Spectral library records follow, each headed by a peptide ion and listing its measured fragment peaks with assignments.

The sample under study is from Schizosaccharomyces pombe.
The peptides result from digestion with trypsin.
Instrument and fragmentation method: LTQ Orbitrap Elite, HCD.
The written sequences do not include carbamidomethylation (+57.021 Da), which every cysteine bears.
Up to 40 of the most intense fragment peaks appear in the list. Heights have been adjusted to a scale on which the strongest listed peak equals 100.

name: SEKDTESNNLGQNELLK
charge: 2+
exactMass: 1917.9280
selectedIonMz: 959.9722
mz: [129.102,147.113,260.198,260.401,271.434,277.575,345.177,373.285,453.791,460.203,505.407,561.250,618.724,690.290,705.861,763.618,776.019,801.442,851.931,891.389,914.528,916.464,930.277,938.436,950.974,951.291,951.462,952.447,1073.468,1118.496,1142.597,1229.630,1230.650,1358.674,1381.061,1459.712,1574.732,1575.744,1659.722,1722.864]
I: [46,22,21,8,8,8,10,13,14,30,9,22,9,32,10,9,10,57,46,10,17,9,10,15,42,8,100,37,14,16,15,26,18,19,10,18,19,20,16,9]
ann: ["y1-H2O+","y1+","y2+",null,null,null,"b3+","y3+",null,"b4+",null,"b5+",null,"b6+",null,null,null,"y7+","y15++",null,"y8+","y16++",null,null,"prec-H2O++",null,"prec-NH3++",null,null,"b10+","y10+","y11+",null,"y12+",null,"y13+",null,null,"b15+",null]
Posterior probability: 0.99

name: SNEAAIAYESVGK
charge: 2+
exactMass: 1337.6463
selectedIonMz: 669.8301
mz: [157.061,167.045,174.088,185.056,201.088,202.083,204.135,244.093,272.125,303.131,303.203,314.099,315.131,331.125,357.141,367.126,384.152,385.136,386.131,390.235,402.162,428.178,438.163,445.205,455.189,456.173,473.200,519.278,541.263,558.289,569.257,586.284,657.322,661.324,682.342,753.379,866.463,937.500,1008.537,1137.581]
I: [8,4,8,16,4,82,19,9,5,5,7,22,8,66,15,4,6,31,5,17,36,8,8,7,12,26,42,14,5,5,8,12,5,6,38,100,71,67,44,21]
ann: [null,null,"a2+","b2-NH3+","int(EA)","b2+","y2+","int(NE)","int(EAA)","a3+","y3+","b3-NH3+","int(NEA)","b3+",null,null,"b4-H2O+","b4-NH3+",null,"y4+","b4+",null,null,"a5+","b5-H2O+","b5-NH3+","b5+","y5+",null,"a6+","b6-NH3+","b6+","b7+","prec-NH3++","y6+","y7+","y8+","y9+","y10+","y11+"]
Posterior probability: 0.99

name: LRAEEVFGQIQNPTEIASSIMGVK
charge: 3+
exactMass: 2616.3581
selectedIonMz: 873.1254
mz: [120.079,186.087,242.150,243.109,303.203,333.156,434.244,460.253,515.769,572.312,599.314,607.827,616.831,634.359,636.342,673.853,684.850,693.363,698.384,721.391,737.885,792.428,845.451,848.427,856.931,861.450,867.127,867.457,902.473,905.512,1030.532,1034.557,1135.600,1143.614,1232.655,1271.673,1346.698,1385.716,1474.752,1485.724]
I: [8,9,13,14,10,10,10,14,28,20,8,10,63,8,19,21,14,32,34,26,9,51,34,9,10,11,8,28,14,39,77,25,17,42,100,28,41,45,17,10]
ann: ["immonium F","int(GQ)","int(QI)","int(QN)","y3+","int(FGQ)","y4+",null,"b9++","b10++","b5+","y12-H2O++","y12++","y6+","b11++","y13++","b12-NH3++","b12++","b6+","y7+","y14++","y8+","b7+","b15-NH3++","b15++",null,"prec-H2O+++","prec-NH3+++","b8+","y9+","b9+","y10+","y11+","b10+","y12+","b11+","y13+","b12+","y14+",null]
Posterior probability: 0.99

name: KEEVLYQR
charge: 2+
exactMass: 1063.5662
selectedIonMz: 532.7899
mz: [129.102,175.119,213.124,240.134,241.118,258.144,303.177,369.183,370.160,387.189,434.239,454.668,466.241,466.670,472.701,473.691,475.194,475.679,476.173,478.163,483.695,484.683,486.255,486.671,487.170,514.778,515.271,523.667,523.783,524.277,576.220,579.323,599.333,678.388,807.435,918.460,936.477,946.462,995.211,1047.950]
I: [72,10,7,30,9,12,6,7,4,8,3,7,19,4,10,5,17,10,11,8,8,23,9,11,16,4,8,11,13,86,3,33,7,24,86,7,100,6,4,3]
ann: [null,"y1+",null,"b2-H2O+","b2-NH3+","b2+","y2+",null,"b3-NH3+","b3+",null,null,"y3+",null,null,null,null,null,null,null,null,null,"b4+",null,null,null,null,null,"prec-H2O++","prec-NH3++",null,"y4+","b5+","y5+","y6+","y7-H2O+","y7+",null,null,null]
Posterior probability: 0.99

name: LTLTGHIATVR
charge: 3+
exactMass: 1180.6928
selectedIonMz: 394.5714
mz: [120.079,125.105,142.122,152.107,169.133,175.118,187.144,187.158,197.128,207.112,215.139,296.137,348.710,359.238,375.234,377.221,381.223,385.247,388.566,409.219,418.741,427.745,446.272,466.770,472.328,473.271,475.283,484.287,487.336,510.265,516.788,525.806,530.797,534.811,539.805,559.357,623.347,696.417,753.435,854.486]
I: [19,4,11,9,7,6,58,3,9,6,37,6,22,5,7,29,4,3,5,6,4,64,32,3,3,7,9,100,5,3,18,14,3,99,15,24,3,5,22,21]
ann: [null,null,null,null,null,"y1+","a2+",null,"b2-H2O+",null,"b2+","int(TGH)","y6++",null,"y3+","y7++",null,"int(IATV)","prec-H2O+++","int(LTGH)","y8-H2O++","y8++","y4+",null,null,null,"y9-H2O++","y9++",null,null,null,"y10-H2O++",null,"y10++",null,"y5+","b6+","y6+","y7+","y8+"]
Posterior probability: 0.99

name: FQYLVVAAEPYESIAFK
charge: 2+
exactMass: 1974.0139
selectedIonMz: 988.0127
mz: [120.080,165.102,249.161,259.108,276.134,277.158,365.218,375.203,376.223,405.212,439.197,487.253,504.281,524.284,535.254,538.265,540.319,552.282,565.334,586.324,606.328,623.357,634.320,637.333,651.350,694.368,722.393,750.415,793.426,821.454,892.498,954.491,1065.512,1083.534,1154.571,1225.609,1324.676,1423.743,1536.820,1699.886]
I: [13,10,4,7,61,9,8,7,13,7,58,7,7,10,5,10,4,36,7,5,6,12,4,5,42,4,12,18,7,8,8,65,6,44,63,89,100,47,21,17]
ann: ["immonium F",null,null,"b2-NH3+","b2+",null,"y3+",null,"int(YLV)","int(QYL)","b3+",null,"int(QYLV)","a4+","b4-NH3+",null,null,"b4+","y5+",null,null,"a5+","b5-NH3+",null,"b5+",null,null,"b6+",null,"b7+","b8+","y8+",null,"y9+","y10+","y11+","y12+","y13+","y14+","y15+"]
Posterior probability: 0.99